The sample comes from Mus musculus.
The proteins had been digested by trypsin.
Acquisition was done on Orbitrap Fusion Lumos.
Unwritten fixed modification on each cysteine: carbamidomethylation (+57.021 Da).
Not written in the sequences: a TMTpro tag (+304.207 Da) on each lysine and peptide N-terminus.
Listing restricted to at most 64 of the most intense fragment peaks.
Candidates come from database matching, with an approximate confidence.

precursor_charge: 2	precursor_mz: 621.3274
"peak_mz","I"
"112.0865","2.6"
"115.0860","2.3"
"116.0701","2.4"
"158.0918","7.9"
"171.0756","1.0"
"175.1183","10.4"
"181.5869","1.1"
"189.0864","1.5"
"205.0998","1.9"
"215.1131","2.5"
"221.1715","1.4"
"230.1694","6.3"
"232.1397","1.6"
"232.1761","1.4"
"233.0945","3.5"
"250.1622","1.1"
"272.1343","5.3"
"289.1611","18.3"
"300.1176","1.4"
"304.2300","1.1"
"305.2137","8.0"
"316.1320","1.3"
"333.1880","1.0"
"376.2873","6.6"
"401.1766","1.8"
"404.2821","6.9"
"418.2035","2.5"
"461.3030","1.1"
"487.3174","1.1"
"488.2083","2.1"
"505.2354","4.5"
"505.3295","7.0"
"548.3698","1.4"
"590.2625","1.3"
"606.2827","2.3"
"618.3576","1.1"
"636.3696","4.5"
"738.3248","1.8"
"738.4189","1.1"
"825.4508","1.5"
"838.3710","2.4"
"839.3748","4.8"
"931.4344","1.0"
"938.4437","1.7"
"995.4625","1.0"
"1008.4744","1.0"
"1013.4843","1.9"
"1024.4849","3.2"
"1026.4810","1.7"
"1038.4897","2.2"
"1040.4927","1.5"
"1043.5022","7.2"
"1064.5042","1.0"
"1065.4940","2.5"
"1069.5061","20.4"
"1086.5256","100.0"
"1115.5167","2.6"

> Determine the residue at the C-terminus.
That is arginine (R).

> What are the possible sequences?
VTMTSEGGR (99%)

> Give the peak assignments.
ion	m/z
Imm-R-NH3	112.0865
y1-NH3	158.0918
y1	175.1183
y2-NH3	215.1131
y2	232.1397
y3-NH3	272.1343
y3	289.1611
whole tag	305.2137
a1	376.2873
y4-NH3	401.1766
b1	404.2821
y4	418.2035
b2-H2O	487.3174
y5-NH3	488.2083
y5	505.2354
b2	505.3295
y6	606.2827
b3-H2O	618.3576
b3	636.3696
y8	838.3710

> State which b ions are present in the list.
b1, b2 and b3.

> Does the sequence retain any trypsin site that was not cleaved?
Missed cleavages: none.

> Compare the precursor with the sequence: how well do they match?
Against the calculated m/z of 621.3276, the error is -0.3 ppm.

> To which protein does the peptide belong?
Basement membrane-specific heparan sulfate proteoglycan core protein (Hspg2, Q05793), residues 453 to 461.